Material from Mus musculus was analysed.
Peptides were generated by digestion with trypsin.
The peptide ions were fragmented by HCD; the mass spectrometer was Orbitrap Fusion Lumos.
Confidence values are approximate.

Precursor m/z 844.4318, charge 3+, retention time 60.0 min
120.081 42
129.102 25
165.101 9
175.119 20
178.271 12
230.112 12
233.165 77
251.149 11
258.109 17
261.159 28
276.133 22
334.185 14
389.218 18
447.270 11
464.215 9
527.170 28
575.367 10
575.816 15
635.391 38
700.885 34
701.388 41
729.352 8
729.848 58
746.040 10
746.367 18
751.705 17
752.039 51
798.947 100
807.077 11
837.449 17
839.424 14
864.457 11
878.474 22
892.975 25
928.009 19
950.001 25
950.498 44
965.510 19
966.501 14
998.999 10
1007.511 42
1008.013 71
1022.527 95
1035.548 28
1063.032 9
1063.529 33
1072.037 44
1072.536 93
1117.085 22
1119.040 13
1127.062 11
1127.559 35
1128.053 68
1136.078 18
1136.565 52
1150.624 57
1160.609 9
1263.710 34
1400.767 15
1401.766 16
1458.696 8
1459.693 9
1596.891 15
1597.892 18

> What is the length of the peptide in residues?
Residue count: 23.

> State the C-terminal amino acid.
That is arginine (R).

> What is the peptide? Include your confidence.
LFQEDNGMPVHLKGGASDALLYR
Reliability: 90%
Lower-ranked matches: none close

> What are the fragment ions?
120.081 [immonium F] | 175.119 [y1] | 230.112 [QE-CO internal] | 233.165 [a2] | 251.149 [HL internal] | 258.109 [QE internal] | 261.159 [b2] | 276.133 [FQ internal] | 389.218 [b3] | 447.270 [PVHL internal] | 575.367 [PVHLK internal] | 575.816 [y11(2+)] | 635.391 [y5] | 700.885 [y13(2+)] | 701.388 [y13(2+)+i] | 746.367 [b13-H2O(2+)] | 798.947 [y15(2+)] | 837.449 [y7] | 892.975 [y17(2+)] | 950.001 [y18(2+)] | 950.498 [y18(2+)+i] | 965.510 [y9] | 998.999 [y19-NH3(2+)] | 1007.511 [y19(2+)] | 1008.013 [y19(2+)+i] | 1022.527 [y10] | 1063.032 [y20-H2O(2+)] | 1063.529 [y20-NH3(2+)] | 1072.037 [y20(2+)] | 1072.536 [y20(2+)+i] | 1127.062 [y21-H2O(2+)] | 1127.559 [y21-NH3(2+)] | 1128.053 [y21-NH3(2+)+i] | 1136.078 [y21(2+)] | 1150.624 [y11] | 1263.710 [y12] | 1400.767 [y13] | 1401.766 [y13+i] | 1596.891 [y15] | 1597.892 [y15+i]

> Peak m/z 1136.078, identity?
m/z 1136.078 is identified as y21(2+), representing the last 21 residues (QEDNGMPVHLKGGASDALLYR), charge 2+.

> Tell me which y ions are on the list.
y1, y5, y7, y9, y10, y11, y12, y13, y15, y17, y18, y19, y20 and y21.